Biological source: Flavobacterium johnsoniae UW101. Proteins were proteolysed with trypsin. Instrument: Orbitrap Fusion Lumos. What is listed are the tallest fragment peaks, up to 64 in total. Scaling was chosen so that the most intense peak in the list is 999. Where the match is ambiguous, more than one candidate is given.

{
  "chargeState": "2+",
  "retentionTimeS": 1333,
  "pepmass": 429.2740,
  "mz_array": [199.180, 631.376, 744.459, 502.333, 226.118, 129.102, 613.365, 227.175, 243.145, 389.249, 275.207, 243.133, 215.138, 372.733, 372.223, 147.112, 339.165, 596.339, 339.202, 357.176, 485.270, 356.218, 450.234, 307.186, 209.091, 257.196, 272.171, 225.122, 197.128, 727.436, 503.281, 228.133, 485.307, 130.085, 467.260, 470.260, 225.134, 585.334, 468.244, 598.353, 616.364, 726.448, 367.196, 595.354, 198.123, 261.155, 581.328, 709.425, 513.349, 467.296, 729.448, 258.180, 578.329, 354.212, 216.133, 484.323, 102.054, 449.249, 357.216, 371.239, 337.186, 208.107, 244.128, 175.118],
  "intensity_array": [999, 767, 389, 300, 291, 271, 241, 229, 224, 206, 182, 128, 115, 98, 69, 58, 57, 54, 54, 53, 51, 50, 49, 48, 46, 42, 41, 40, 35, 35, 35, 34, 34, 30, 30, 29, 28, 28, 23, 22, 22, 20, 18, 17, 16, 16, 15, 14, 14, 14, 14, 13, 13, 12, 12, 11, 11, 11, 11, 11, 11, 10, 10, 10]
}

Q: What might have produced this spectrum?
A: LLELNKK
Assignment confidence: probable

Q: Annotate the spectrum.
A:
E immonium	102.054
y1-H2O+	129.102
y1-NH3+	130.085
y1+	147.112
a2+	199.180
int LE-CO	215.138
int LE-H2O	225.122
b2+	227.175
int LN	228.133
int LE	243.133
int NK	243.145
y2-H2O+	257.196
y2-NH3+	258.180
y2+	275.207
y5-H2O++	307.186
int ELN-H2O	339.165
b3+	356.218
int ELN	357.176
y3-H2O+	371.239
y3-NH3+	372.223
y6++	372.733
y3+	389.249
int LELN	470.260
y4-H2O+	484.323
int ELNK	485.270
y4-NH3+	485.307
y4+	502.333
y5-H2O+	613.365
y5+	631.376
y6-H2O+	726.448
y6-NH3+	727.436
y6+	744.459